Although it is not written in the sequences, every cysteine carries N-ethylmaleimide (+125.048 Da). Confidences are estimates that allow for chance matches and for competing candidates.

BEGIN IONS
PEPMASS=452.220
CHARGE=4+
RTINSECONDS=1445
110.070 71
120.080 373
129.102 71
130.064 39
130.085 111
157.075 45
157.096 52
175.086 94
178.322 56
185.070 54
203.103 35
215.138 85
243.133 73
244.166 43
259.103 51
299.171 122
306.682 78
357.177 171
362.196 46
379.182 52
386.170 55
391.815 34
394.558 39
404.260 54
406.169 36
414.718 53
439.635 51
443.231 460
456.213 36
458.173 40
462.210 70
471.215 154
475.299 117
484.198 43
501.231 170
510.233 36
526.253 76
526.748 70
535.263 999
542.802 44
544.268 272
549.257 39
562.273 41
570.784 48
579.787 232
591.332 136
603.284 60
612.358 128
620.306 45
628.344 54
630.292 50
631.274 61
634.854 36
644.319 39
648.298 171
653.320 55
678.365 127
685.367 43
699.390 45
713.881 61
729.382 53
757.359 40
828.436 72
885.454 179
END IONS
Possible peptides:
* LESGNFAW[Oxidation]GSEHATRK	very likely, 90%
Mods: oxidation on W8; Intensity explained: 65%; Bonds covered: 9 of 15; Neutral mass: 1804.851 Da; Order not fixed by the main ion series: L1-E2, S3-N5, S10-E11, T14-K16
Matched peaks:
immonium H	110.070
immonium F	120.080
y1-H2O	129.102
y1-NH3	130.085
a2	215.138
b2	243.133
int SGN	259.103
y5^2	306.682
y6-H2O^2	362.196
y3	404.260
int SGNF	406.169
y7^2	414.718
y8^2	443.231
y4	475.299
b5	501.231
y9-H2O^2	535.263
y9^2	544.268
y10-H2O^2	570.784
y10^2	579.787
y5	612.358
a6	620.306
b6-H2O	630.292
b6-NH3	631.274
y11-H2O^2	644.319
b6	648.298
y11^2	653.320
y7	828.436
y8	885.454

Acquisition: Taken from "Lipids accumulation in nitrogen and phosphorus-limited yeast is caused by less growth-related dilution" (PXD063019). Species in the dataset: Yarrowia lipolytica and Rhodotorula toruloides. Sample conditions: strain: IFO0880; material: cells; method: label-free data-dependent acquisition, Orbitrap Fusion Lumos. The digestion used trypsin. Fragmentation method: HCD.